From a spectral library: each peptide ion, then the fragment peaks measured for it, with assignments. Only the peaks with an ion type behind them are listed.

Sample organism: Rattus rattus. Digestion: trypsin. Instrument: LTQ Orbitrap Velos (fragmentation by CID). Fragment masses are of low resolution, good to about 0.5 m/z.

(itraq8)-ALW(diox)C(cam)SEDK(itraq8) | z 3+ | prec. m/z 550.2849
283.69	4	y2^2
354.38	12	b3^2
376.34	27	b1
377.30	4	b1+i
391.76	4	y4^2
451.38	49	y1
452.39	7	y1+i
471.89	9	y5^2
477.89	4	b5^2
489.36	39	b2
490.37	5	b2+i
566.34	100	y2
567.35	16	y2+i
580.87	10	y6^2
637.45	10	y7^2
677.39	5	y3-H2O
695.42	25	y3
696.40	6	y3+i
707.44	27	b3
708.39	8	b3+i
764.48	6	y4-H2O
782.48	14	y4
783.45	4	y4+i
867.49	22	b4
868.50	7	b4+i
936.51	4	b5-H2O
954.60	7	b5
Assignment confidence: 90%

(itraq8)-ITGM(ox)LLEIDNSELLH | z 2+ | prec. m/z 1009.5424
418.49	98	b1
519.45	24	b2
712.24	76	y6
713.35	39	y6+i
723.39	40	b4
827.30	49	y7
828.29	23	y7+i
836.45	59	b5
940.46	45	y8
949.51	81	b6
950.49	43	b6+i
1078.33	100	b7
1306.94	95	b9
1307.88	60	b9+i
1420.92	22	b10
1499.82	23	y13
1600.78	61	y14
1601.83	50	y14+i
1637.01	32	b12
1637.95	23	b12+i
1750.03	44	b13
1750.94	32	b13+i
1863.14	98	b14
1864.05	77	b14+i
Assignment confidence: 99%